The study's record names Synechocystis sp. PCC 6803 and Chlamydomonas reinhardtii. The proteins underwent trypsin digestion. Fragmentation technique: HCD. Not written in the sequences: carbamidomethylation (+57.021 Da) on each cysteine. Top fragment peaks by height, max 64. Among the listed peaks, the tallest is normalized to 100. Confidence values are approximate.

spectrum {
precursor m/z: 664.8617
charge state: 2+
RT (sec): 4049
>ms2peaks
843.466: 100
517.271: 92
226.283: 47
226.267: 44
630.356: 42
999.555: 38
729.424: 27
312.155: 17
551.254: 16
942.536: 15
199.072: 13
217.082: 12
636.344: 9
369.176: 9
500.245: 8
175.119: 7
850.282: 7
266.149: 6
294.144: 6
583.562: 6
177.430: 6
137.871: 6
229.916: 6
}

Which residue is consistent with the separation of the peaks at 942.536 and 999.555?
A gap of 57.019 fits glycine (G), residue mass 57.021.

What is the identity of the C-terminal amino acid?
R (arginine).

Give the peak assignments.
843.47: y8, 517.27: y5, 630.36: y6, 999.56: y10, 729.42: y7, 312.16: b3-H2O, 942.54: y9, 199.07: b2-H2O, 217.08: b2, 369.18: b4-H2O, 500.25: y5-NH3, 175.12: y1

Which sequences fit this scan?
1. ESLGVNVLPASSR	99%

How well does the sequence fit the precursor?
A theoretical m/z of 664.8621 puts the error at -0.6 ppm.

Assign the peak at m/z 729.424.
The peak at m/z 729.424 is y7: the last 7 residues (VLPASSR), charge 1+.

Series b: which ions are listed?
b2.